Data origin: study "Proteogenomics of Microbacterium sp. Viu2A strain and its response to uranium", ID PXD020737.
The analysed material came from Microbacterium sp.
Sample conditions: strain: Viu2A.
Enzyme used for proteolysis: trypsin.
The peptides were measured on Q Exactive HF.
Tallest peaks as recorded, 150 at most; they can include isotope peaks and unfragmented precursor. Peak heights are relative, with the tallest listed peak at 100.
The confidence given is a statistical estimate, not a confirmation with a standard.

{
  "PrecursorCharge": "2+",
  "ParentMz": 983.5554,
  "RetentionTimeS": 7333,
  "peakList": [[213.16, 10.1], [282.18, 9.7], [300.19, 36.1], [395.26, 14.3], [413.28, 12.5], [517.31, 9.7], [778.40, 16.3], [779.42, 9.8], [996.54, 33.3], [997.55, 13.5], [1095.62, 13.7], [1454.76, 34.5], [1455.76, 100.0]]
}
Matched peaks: 213.16: b2; 282.18: b3-H2O; 300.19: b3; 395.26: b4-H2O; 413.28: b4; 517.31: y5; 996.54: y10; 1095.62: y11; 1454.76: y14
Candidates: {"LVSLVPFDVPPGLDTGAIR": "high, 90%"}
PTMs: none | Molecular formula: C91H148N22O26 | Calculated monoisotopic mass: 1965.0935 Da | Error: +1.4 ppm | Bonds covered: 7 of 18 | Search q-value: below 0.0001 | From protein: Universal stress protein (NMQ05_14305, A0ACD4B3Q7) | Position in protein: 184-202 | Precursor neutral mass: 1965.096 Da | Residues whose order the peaks leave open: L1-V2, P6-D8, P10-D14, T15-R19